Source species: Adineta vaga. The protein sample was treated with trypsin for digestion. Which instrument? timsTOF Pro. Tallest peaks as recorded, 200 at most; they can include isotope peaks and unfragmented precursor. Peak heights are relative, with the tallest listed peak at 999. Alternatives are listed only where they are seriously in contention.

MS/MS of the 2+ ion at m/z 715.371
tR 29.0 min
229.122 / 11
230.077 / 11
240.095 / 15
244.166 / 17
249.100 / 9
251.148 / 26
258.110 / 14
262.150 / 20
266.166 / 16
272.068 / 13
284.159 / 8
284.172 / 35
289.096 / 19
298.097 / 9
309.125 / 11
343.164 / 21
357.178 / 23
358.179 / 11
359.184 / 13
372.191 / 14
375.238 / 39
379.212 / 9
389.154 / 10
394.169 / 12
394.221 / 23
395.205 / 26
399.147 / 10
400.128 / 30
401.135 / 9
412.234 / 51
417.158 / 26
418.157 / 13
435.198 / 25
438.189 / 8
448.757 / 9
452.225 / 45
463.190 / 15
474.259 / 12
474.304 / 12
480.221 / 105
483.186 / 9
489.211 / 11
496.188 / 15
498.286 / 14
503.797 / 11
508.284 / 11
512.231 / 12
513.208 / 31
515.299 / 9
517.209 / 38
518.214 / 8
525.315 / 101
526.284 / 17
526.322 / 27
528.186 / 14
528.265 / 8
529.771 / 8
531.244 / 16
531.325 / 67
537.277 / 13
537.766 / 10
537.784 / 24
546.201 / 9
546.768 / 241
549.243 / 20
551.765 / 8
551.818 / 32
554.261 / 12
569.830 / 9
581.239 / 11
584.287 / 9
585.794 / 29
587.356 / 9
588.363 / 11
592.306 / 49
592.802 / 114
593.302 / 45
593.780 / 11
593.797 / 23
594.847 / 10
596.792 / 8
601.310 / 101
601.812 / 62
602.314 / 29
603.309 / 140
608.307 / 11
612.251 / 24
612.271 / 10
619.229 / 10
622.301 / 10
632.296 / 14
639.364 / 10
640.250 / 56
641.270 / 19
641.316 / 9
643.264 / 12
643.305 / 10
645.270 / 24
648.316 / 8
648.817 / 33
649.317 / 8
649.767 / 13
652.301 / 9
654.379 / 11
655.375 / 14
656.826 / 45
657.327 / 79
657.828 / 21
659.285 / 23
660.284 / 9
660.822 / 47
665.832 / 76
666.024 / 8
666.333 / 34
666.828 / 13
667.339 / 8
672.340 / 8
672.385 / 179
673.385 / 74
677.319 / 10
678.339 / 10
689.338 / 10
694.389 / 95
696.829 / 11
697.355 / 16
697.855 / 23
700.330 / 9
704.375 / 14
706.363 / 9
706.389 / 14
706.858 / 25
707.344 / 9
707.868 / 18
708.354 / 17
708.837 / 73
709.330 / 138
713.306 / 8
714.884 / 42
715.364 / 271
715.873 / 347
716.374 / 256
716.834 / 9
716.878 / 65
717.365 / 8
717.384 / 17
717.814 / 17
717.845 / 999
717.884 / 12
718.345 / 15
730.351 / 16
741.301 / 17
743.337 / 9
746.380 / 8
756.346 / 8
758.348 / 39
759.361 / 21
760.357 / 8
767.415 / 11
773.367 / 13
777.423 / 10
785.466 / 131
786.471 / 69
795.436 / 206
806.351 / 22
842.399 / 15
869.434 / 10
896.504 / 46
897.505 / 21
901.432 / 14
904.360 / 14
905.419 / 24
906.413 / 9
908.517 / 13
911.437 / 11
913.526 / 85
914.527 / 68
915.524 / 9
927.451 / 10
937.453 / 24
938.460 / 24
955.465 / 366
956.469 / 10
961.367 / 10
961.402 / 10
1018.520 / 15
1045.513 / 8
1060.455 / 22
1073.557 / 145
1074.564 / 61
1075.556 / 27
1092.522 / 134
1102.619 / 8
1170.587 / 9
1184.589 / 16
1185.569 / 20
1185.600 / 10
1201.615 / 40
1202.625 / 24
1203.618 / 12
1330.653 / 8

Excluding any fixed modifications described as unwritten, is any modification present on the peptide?
Yes, as follows: carbamidomethylation on C4.

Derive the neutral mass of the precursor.
Taking the proton mass 1.00728 off the m/z and then multiplying by 2 gives 1428.727 Da.

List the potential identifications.
VEQC[+57.0215]QLFLQHK 99%

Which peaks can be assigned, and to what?
- y2, 284.17
- y3, 412.23
- y4, 525.32
- y5, 672.39
- y6, 785.47
- y7, 913.53
- y8, 1073.56
- y8++, 537.28
- y9, 1201.62
- y9++, 601.31
- y10, 1330.65
- y10++, 665.83
- b2, 229.12
- b3, 357.18
- b4, 517.21
- b5, 645.27
- b6, 758.35
- b7, 905.42
- y3-H2O, 394.22
- y3-NH3, 395.21
- y4-NH3, 508.28
- y7-NH3, 896.50
- y7-NH3++, 448.76
- y9-NH3, 1184.59
- y9-NH3++, 592.80
- y10-H2O++, 656.83
- a4, 489.21
- a6, 730.35
- prec-H2O++, 706.36
- prec-NH3++, 706.86
- prec++, 715.36
- internal-LQH, 379.21
- internal-QC[+57.0215]Q, 417.16
- internal-EQC[+57.0215]Q, 546.20
- b3 isotope, 358.18
- internal-QC[+57.0215]Q isotope, 418.16
- b4 isotope, 518.21
- y4 isotope, 526.32
- y9-NH3++ isotope, 593.30
- y9++ isotope, 601.81
- y9++ 2nd isotope, 602.31
- y10++ isotope, 666.33
- y5 isotope, 673.39
- y6 isotope, 786.47
- y7-NH3 isotope, 897.51
- y7 isotope, 914.53
- y7 2nd isotope, 915.52
- y8 isotope, 1074.56
- y9-NH3 isotope, 1185.60
- y9 isotope, 1202.63

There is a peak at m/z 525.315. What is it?
The peak at m/z 525.315 is the ion y4, which here means the last 4 residues (LQHK), charge 1+.

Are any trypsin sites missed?
No, none.